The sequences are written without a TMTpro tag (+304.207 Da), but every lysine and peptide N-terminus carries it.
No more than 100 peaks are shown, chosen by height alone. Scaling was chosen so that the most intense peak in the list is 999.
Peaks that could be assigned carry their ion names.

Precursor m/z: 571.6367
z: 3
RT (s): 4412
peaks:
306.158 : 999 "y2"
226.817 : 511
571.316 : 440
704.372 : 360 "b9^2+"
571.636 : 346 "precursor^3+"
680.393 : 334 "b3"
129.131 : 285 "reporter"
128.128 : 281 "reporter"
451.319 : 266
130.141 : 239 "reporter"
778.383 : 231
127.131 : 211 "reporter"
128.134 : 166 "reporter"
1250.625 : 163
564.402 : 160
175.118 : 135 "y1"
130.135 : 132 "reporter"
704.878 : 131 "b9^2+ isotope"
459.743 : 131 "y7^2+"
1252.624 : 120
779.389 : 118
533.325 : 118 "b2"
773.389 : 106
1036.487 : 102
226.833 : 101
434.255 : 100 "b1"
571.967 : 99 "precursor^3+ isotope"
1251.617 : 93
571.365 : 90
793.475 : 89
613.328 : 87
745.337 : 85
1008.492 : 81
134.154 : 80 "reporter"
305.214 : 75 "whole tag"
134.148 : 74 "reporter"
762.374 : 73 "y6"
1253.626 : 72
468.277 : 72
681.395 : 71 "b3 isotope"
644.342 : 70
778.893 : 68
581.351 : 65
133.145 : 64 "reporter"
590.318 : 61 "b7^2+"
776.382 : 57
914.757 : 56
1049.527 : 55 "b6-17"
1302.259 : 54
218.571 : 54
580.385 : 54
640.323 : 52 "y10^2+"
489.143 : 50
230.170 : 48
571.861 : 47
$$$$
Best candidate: EVFDRDLLDMR
Probability correct: 99%
Chemical formula: C68[13C]7H122N18[15N]2O23S
Precursor mass error: -0.3 ppm
Explained intensity: 56%
Cleavages seen: 8 of 10
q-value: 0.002
Measured neutral mass: 1711.888 Da
Residues whose order the peaks leave open: D6-L7, L8-D9

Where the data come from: The sample was digested using trypsin. These spectra were measured on Orbitrap Fusion Lumos.